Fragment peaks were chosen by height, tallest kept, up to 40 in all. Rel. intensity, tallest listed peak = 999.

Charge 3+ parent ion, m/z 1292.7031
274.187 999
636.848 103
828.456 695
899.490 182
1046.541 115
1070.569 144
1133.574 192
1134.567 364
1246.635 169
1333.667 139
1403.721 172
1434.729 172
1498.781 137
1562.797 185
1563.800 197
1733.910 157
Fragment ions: y2 +VR = 274.19; y8 = 828.46; y9 +A = 899.49; y10 +M(+15.99) = 1046.54; y11 +S = 1133.57; y12 +L = 1246.64; y13 +S = 1333.67; y14 +T = 1434.73; y16 +GA = 1562.80; b18 = 1733.91; y16-CH4SO = 1498.78; y16 13C = 1563.80
Top candidate: LGKPVGIC(+57.02)GEAAADPLLAVVLVGLGATSLSM(+15.99)APSALADVR 0.90
PTMs: carbamidomethylation on C8 and oxidation on M31 | Elemental formula: C170H291N45O53S2 | Theoretical neutral mass: 3875.0900 Da | Precursor mass error: -0.7 ppm | Matched intensity: 81% | Order taken from the database: L1-A18, V19-L24, G25-A26, P33-D38, V39-R40

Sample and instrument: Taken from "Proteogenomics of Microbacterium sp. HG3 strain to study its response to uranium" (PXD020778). The sample is from Microbacterium sp. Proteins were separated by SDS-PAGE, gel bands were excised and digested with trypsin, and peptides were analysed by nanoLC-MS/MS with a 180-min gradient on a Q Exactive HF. Experimental condition: strain: HG3. Protease: trypsin. MS instrument: Q Exactive HF.